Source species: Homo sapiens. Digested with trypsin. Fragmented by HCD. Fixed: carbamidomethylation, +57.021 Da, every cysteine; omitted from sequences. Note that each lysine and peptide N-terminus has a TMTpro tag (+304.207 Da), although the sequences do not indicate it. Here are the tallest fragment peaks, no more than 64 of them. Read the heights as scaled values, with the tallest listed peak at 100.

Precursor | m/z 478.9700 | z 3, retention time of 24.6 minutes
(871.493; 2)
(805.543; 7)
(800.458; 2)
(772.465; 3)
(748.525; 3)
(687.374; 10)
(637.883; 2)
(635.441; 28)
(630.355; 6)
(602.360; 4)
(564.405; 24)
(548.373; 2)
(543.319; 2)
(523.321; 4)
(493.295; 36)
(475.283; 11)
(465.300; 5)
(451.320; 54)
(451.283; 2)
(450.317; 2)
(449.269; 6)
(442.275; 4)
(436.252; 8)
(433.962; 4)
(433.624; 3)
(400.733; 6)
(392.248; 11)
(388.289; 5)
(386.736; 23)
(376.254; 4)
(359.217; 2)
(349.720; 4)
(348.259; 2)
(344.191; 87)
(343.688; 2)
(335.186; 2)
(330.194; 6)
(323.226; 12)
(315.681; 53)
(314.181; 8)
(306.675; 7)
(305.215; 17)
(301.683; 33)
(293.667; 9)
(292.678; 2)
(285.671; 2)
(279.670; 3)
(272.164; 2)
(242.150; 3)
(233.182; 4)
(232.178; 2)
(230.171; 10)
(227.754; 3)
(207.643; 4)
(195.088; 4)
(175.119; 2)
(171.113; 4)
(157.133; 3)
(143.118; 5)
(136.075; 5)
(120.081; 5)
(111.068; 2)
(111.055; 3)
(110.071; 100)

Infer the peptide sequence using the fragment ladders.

Precursor record: m/z 478.9700 | charge 3+ | neutral mass 1433.888 Da.

y series, read from the C-terminus, beginning at water plus a proton (19.018):
y1 451.320: +432.302 = K(+304.21)
y2 564.405: +113.085 = L/I
y3 635.441: +71.036 = A
y4 748.525: +113.084 = L/I
y5 805.543: +57.018 = G
End of the y ladder to MH+: 629.35 = residues not identified by this step

Start at 1.007 (a proton) and follow the b series from the N-terminus:
b1 392.248: +391.241 = S with the terminal +304.21
b2 493.295: +101.047 = T
b3 630.355: +137.060 = H
b4 687.374: +57.019 = G
b5 800.458: +113.084 = L/I
b6 871.493: +71.035 = A
Interval from the last b ion to the full peptide (MH+ less H2O): 545.39 = a mass that would fit K(+304.21) + L/I

Peptide: STHGIAIK | calculated mass: 1433.885 Da. Telling L from I takes more than these masses.

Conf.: very strong
Ion assignments:
* 451.320 = y1
* 564.405 = y2
* 635.441 = y3
* 748.525 = y4
* 805.543 = y5
* 392.248 = b1
* 493.295 = b2
* 630.355 = b3
* 315.681 = b3^2
* 687.374 = b4
* 344.191 = b4^2
* 800.458 = b5
* 400.733 = b5^2
* 871.493 = b6
* 436.252 = b6^2
* 475.283 = b2-18
* 306.675 = b3-18^2
* 335.186 = b4-18^2
* 465.300 = a2
* 602.360 = a3
* 772.465 = a5
* 143.118 = int GI-28
* 171.113 = int GI
* 195.088 = int HG
* 242.150 = int GIA
* 110.071 = imm. H
* 305.215 = tag ion